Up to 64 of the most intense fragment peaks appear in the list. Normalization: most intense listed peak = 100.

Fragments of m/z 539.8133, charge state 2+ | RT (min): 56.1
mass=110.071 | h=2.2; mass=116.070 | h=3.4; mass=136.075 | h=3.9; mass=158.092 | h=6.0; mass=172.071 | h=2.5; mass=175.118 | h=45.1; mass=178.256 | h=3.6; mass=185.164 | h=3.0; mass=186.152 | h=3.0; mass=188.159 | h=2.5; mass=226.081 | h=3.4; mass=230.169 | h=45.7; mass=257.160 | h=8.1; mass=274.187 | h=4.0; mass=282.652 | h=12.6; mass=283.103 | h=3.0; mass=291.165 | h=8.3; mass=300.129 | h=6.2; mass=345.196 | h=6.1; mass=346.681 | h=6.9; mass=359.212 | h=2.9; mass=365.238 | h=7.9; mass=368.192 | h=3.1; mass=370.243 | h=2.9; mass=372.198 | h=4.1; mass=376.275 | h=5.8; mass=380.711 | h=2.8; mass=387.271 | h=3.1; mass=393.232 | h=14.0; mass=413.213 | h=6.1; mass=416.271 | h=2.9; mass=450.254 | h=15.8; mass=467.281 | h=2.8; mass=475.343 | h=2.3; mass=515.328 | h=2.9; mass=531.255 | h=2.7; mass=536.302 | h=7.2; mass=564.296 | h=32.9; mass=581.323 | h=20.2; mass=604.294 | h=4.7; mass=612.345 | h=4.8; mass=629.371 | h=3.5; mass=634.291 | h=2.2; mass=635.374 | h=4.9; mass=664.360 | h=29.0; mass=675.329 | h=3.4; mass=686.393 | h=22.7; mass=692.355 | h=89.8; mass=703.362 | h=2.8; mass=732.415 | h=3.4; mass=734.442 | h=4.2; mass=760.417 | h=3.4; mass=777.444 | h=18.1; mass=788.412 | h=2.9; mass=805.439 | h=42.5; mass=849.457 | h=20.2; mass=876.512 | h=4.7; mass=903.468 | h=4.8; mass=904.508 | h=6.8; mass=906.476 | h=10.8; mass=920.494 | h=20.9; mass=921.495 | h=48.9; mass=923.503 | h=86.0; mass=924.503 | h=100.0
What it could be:
1. (+229.16)-YGNQLVR | 0.99
Calculated monoisotopic mass: 1077.6134 Da
Precursor mass error: -1.2 ppm
Intensity explained: 51%
Bond coverage: 6 of 6
From protein: DNA replication licensing factor MCM7 (MCM7, P33993)
Location: 33-39
Measured neutral mass: 1077.612 Da
Order not shown by the fragments: none
Labelled peaks: 136.075 is imm. Y, 158.092 is y1-NH3, 175.118 is y1, 230.169 is cleaved tag, 257.160 is y2-NH3, 274.187 is y2, 300.129 is int(GNQ), 365.238 is a1, 370.243 is y3-NH3, 387.271 is y3, 393.232 is b1, 413.213 is int(GNQL), 450.254 is b2, 515.328 is y4, 536.302 is a3, 564.296 is b3, 612.345 is y5-NH3, 629.371 is y5, 664.360 is a4, 675.329 is b4-NH3, 686.393 is y6, 692.355 is b4, 777.444 is a5, 788.412 is b5-NH3, 805.439 is b5, 876.512 is a6, 904.508 is b6

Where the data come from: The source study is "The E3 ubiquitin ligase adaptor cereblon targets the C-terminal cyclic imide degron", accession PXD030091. Species listed for the study: Homo sapiens and Bos taurus. Conditions of this sample: strain: MM.1S; material: cells. Protein cleavage by trypsin. Spectra were recorded on Orbitrap Fusion Lumos using HCD fragmentation.